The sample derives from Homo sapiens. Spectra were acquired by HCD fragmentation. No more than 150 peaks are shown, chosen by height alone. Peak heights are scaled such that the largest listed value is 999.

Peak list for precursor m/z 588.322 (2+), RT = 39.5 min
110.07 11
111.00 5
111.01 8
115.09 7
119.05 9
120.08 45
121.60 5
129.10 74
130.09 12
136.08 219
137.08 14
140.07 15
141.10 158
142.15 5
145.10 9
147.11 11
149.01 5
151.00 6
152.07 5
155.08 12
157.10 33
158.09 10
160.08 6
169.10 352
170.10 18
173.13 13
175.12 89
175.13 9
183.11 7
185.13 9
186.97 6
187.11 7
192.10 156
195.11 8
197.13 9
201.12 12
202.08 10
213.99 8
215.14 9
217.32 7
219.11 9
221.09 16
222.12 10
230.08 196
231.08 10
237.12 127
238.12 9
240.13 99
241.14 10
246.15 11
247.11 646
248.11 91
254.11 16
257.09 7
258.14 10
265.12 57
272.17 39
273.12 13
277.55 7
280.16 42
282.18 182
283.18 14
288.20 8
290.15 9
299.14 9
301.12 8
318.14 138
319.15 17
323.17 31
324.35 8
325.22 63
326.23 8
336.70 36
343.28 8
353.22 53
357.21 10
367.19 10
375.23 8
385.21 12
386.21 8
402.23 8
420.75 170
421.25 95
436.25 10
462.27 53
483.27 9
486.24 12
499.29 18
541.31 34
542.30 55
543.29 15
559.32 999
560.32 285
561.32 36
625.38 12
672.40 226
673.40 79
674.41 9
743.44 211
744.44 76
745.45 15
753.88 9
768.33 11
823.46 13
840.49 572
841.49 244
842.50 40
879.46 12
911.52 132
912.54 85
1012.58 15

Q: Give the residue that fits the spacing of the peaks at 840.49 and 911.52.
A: Observed 71.03, residue mass 71.04, matched to alanine (A).

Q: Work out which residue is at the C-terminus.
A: Arginine, R.

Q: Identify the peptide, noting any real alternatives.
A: YTAPALPSSIR
Confidence: confident

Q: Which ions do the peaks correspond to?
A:
| m/z | ion |
|---|---|
| 136.08 | immonium Y |
| 137.08 | immonium Y M+1 |
| 141.10 | internal-AP-CO |
| 158.09 | y(1)-NH3 |
| 169.10 | internal-AP |
| 170.10 | internal-AP M+1 |
| 173.13 | internal-SI-CO |
| 175.12 | y(1) |
| 183.11 | internal-SI-H2O |
| 185.13 | internal-AL |
| 201.12 | internal-SI |
| 237.12 | a(2) |
| 238.12 | a(2) M+1 |
| 240.13 | internal-APA |
| 241.14 | internal-APA M+1 |
| 247.11 | b(2)-H2O |
| 248.11 | b(2)-H2O M+1 |
| 265.12 | b(2) |
| 280.16 | y(5)²⁺ |
| 282.18 | internal-PAL |
| 283.18 | internal-PAL M+1 |
| 288.20 | y(2) |
| 318.14 | b(3)-H2O |
| 319.15 | b(3)-H2O M+1 |
| 336.70 | y(6)²⁺ |
| 353.22 | internal-APAL |
| 375.23 | y(3) |
| 385.21 | internal-LPSS |
| 420.75 | y(8)²⁺ |
| 421.25 | y(8)²⁺ M+1 |
| 462.27 | y(4) |
| 486.24 | b(5)-H2O |
| 541.31 | y(5)-H2O |
| 559.32 | y(5) |
| 560.32 | y(5) M+1 |
| 561.32 | y(5) M+2 |
| 672.40 | y(6) |
| 673.40 | y(6) M+1 |
| 743.44 | y(7) |
| 744.44 | y(7) M+1 |
| 823.46 | y(8)-NH3 |
| 840.49 | y(8) |
| 841.49 | y(8) M+1 |
| 842.50 | y(8) M+2 |
| 911.52 | y(9) |
| 1012.58 | y(10) |

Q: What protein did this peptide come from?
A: Polymerase delta-interacting protein 3 (POLDIP3, Q9BY77), residues 236 to 246.